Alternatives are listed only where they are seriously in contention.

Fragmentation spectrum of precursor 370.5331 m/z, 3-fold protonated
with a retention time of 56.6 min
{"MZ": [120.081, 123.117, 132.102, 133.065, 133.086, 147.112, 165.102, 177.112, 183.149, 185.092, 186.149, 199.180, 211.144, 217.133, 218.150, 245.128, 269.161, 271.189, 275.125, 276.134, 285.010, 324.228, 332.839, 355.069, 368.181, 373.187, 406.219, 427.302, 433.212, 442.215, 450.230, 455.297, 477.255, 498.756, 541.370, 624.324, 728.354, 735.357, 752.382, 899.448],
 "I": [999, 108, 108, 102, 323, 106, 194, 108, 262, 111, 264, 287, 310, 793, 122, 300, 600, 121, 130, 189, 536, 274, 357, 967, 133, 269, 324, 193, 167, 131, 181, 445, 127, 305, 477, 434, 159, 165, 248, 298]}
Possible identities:
1. LPFQFAHHL | almost certain, 99%
Molecular formula: C55H76N14O11
Calculated monoisotopic mass: 1108.5818 Da
Mass error: -3.9 ppm
Cleavages seen: 8 of 8
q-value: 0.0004
From protein: 3'-5' RNA helicase YTHDC2 (YTHDC2, Q9H6S0)
Location: 1379-1387
Order not shown by the fragments: none
Annotated peaks: y1 (132.102) | y2 (269.161) | y3 (406.219) | y4 (477.255) | y5 (624.324) | y6 (752.382) | y7 (899.448) | y7++ (450.230) | y8++ (498.756) | y8+++ (332.839) | b2 (211.144) | y6-NH3 (735.357) | y6-NH3++ (368.181) | a2 (183.149) | internal PFQ (373.187) | internal PFQFAH (728.354) | Imm-F (120.081)

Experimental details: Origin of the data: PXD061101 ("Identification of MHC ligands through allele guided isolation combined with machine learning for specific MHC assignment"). Source organism: Homo sapiens. Prep note: protease digestion skipped. The fragmentation method was HCD, and the measurements were made on Q Exactive.